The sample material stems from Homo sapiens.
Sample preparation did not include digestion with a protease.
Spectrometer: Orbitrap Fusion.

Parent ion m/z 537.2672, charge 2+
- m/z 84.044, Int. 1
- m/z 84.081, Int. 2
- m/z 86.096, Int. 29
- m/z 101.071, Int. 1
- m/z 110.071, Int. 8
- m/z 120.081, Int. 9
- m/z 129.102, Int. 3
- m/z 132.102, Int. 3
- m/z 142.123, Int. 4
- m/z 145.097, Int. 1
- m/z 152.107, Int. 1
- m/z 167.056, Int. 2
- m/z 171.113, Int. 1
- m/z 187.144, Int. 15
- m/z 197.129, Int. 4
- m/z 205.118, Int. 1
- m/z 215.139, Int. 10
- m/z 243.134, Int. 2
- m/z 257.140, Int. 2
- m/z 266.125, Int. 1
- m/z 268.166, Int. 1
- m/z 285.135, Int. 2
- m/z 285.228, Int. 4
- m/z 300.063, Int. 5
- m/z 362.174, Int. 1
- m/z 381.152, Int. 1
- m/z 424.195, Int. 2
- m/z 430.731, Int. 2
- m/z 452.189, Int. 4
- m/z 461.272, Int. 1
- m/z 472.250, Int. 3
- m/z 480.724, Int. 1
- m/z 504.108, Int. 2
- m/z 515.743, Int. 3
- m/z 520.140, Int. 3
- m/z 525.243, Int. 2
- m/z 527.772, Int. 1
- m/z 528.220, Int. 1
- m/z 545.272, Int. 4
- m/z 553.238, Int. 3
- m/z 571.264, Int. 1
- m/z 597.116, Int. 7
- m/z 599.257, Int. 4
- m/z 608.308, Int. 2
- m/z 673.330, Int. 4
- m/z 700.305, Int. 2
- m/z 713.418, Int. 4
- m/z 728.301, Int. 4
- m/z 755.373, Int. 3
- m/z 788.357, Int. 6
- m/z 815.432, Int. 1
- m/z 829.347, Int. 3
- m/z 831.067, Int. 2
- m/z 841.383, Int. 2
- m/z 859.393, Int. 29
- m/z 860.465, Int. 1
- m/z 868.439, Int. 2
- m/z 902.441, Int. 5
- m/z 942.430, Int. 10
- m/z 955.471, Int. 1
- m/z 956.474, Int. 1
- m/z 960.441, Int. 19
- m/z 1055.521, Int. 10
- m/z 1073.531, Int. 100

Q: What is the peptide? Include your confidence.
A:
- ITADGAHFEL (near certain)

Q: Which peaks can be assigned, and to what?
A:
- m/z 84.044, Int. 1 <imm(E-H2O)>
- m/z 84.081, Int. 2 <n/a>
- m/z 86.096, Int. 29 <imm(L/I)>
- m/z 101.071, Int. 1 <n/a>
- m/z 110.071, Int. 8 <imm(H)>
- m/z 120.081, Int. 9 <imm(F)>
- m/z 129.102, Int. 3 <n/a>
- m/z 132.102, Int. 3 <y1>
- m/z 142.123, Int. 4 <n/a>
- m/z 145.097, Int. 1 <n/a>
- m/z 152.107, Int. 1 <n/a>
- m/z 167.056, Int. 2 <n/a>
- m/z 171.113, Int. 1 <n/a>
- m/z 187.144, Int. 15 <a2>
- m/z 197.129, Int. 4 <b2-H2O>
- m/z 205.118, Int. 1 <n/a>
- m/z 215.139, Int. 10 <b2>
- m/z 243.134, Int. 2 <y2-H2O>
- m/z 257.140, Int. 2 <HF-CO internal>
- m/z 266.125, Int. 1 <GAH internal>
- m/z 268.166, Int. 1 <b3-H2O>
- m/z 285.135, Int. 2 <HF internal>
- m/z 285.228, Int. 4 <n/a>
- m/z 300.063, Int. 5 <n/a>
- m/z 362.174, Int. 1 <n/a>
- m/z 381.152, Int. 1 <DGAH internal>
- m/z 424.195, Int. 2 <n/a>
- m/z 430.731, Int. 2 <n/a>
- m/z 452.189, Int. 4 <n/a>
- m/z 461.272, Int. 1 <n/a>
- m/z 472.250, Int. 3 <n/a>
- m/z 480.724, Int. 1 <y9^2>
- m/z 504.108, Int. 2 <n/a>
- m/z 515.743, Int. 3 <n/a>
- m/z 520.140, Int. 3 <n/a>
- m/z 525.243, Int. 2 <n/a>
- m/z 527.772, Int. 1 <n/a>
- m/z 528.220, Int. 1 <n/a>
- m/z 545.272, Int. 4 <y4>
- m/z 553.238, Int. 3 <n/a>
- m/z 571.264, Int. 1 <n/a>
- m/z 597.116, Int. 7 <n/a>
- m/z 599.257, Int. 4 <n/a>
- m/z 608.308, Int. 2 <n/a>
- m/z 673.330, Int. 4 <y6>
- m/z 700.305, Int. 2 <n/a>
- m/z 713.418, Int. 4 <n/a>
- m/z 728.301, Int. 4 <n/a>
- m/z 755.373, Int. 3 <n/a>
- m/z 788.357, Int. 6 <y7>
- m/z 815.432, Int. 1 <n/a>
- m/z 829.347, Int. 3 <n/a>
- m/z 831.067, Int. 2 <n/a>
- m/z 841.383, Int. 2 <y8-H2O>
- m/z 859.393, Int. 29 <y8>
- m/z 860.465, Int. 1 <n/a>
- m/z 868.439, Int. 2 <n/a>
- m/z 902.441, Int. 5 <n/a>
- m/z 942.430, Int. 10 <b9>
- m/z 955.471, Int. 1 <n/a>
- m/z 956.474, Int. 1 <n/a>
- m/z 960.441, Int. 19 <y9>
- m/z 1055.521, Int. 10 <n/a>
- m/z 1073.531, Int. 100 <prec>

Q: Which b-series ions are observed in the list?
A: b2 and b9.

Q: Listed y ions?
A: y1, y4, y6, y7, y8 and y9.

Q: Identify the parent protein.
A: Calcium homeostasis endoplasmic reticulum protein (CHERP, Q8IWX8), residues 201 to 210.